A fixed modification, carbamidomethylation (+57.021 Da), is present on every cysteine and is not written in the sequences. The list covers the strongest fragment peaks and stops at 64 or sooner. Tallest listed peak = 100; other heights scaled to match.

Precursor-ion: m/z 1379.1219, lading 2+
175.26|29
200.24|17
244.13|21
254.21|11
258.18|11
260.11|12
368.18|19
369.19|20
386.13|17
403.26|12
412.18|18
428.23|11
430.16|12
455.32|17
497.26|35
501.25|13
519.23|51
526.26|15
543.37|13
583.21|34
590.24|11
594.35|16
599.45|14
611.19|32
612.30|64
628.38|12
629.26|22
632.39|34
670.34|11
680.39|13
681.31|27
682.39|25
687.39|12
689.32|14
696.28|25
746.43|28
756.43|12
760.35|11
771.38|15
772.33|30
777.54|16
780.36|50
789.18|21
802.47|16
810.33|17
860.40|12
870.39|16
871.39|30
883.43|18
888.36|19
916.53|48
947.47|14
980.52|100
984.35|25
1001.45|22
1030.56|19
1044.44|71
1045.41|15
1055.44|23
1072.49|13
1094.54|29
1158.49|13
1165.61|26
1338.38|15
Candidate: QAADQDCVLALEDVANPHNLGGM[Oxidation]M[Oxidation]R
Estimated confidence: very strong
Chemical formula: C111H181N35O41S3 | Order taken from the database: Q1-D4, Q5-D6, L11-A15, G22-R25
Peak labels:
175.26|29 "none"
200.24|17 "none"
244.13|21 "none"
254.21|11 "none"
258.18|11 "none"
260.11|12 "none"
368.18|19 "b4-H2O"
369.19|20 "b4-NH3"
386.13|17 "b4"
403.26|12 "none"
412.18|18 "none"
428.23|11 "none"
430.16|12 "none"
455.32|17 "none"
497.26|35 "b5-NH3"
501.25|13 "none"
519.23|51 "none"
526.26|15 "y4"
543.37|13 "none"
583.21|34 "y5"
590.24|11 "none"
594.35|16 "none"
599.45|14 "none"
611.19|32 "b6-H2O"
612.30|64 "b6-NH3"
628.38|12 "none"
629.26|22 "b6"
632.39|34 "none"
670.34|11 "none"
680.39|13 "none"
681.31|27 "none"
682.39|25 "none"
687.39|12 "none"
689.32|14 "none"
696.28|25 "y6"
746.43|28 "none"
756.43|12 "none"
760.35|11 "none"
771.38|15 "none"
772.33|30 "b7-NH3"
777.54|16 "none"
780.36|50 "none"
789.18|21 "b7"
802.47|16 "none"
810.33|17 "y7"
860.40|12 "a8"
870.39|16 "none"
871.39|30 "b8-NH3"
883.43|18 "none"
888.36|19 "b8"
916.53|48 "none"
947.47|14 "y8"
980.52|100 "none"
984.35|25 "b9-NH3"
1001.45|22 "b9"
1030.56|19 "none"
1044.44|71 "y9"
1045.41|15 "y9 M+1"
1055.44|23 "b10-NH3"
1072.49|13 "b10"
1094.54|29 "none"
1158.49|13 "y10"
1165.61|26 "none"
1338.38|15 "none"

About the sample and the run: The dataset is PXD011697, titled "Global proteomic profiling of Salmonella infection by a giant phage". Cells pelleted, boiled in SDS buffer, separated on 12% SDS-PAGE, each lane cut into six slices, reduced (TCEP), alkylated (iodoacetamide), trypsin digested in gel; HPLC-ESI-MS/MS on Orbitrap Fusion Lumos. The enzyme used for digestion was trypsin. Spectra were acquired on Orbitrap Fusion Lumos. Fragment m/z values are accurate only to about 0.5.